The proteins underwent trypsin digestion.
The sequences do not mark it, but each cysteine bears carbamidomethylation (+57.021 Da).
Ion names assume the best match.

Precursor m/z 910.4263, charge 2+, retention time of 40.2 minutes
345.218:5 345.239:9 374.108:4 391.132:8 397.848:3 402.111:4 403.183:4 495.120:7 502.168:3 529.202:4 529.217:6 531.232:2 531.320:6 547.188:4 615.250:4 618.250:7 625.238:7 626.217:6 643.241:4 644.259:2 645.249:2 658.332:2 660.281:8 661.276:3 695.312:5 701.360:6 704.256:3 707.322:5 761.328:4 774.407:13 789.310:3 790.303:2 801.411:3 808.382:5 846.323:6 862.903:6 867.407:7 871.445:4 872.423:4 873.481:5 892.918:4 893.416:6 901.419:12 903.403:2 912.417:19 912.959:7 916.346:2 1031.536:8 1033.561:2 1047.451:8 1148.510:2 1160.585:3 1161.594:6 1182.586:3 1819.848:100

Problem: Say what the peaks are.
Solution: 345.218 y3; 531.320 y5; 774.407 y7; 873.481 y8; 1031.536 y10; 1160.585 y11; 701.360 y13++; 547.188 b5; 660.281 b6; 789.310 b7; 846.323 b8; 402.111 b4-NH3; 643.241 b6-NH3; 901.419 precursor-H2O++; 1819.848 precursor

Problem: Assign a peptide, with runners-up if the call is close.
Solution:
1) SNGCQIEGTVENSVIGR | 99%

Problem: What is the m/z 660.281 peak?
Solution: The m/z 660.281 peak is b6, meaning the first 6 residues (SNGCQI), charge 1+.

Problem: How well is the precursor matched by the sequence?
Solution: Computed m/z 910.4338, giving -8.2 ppm error.

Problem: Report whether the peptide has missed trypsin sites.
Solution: Zero.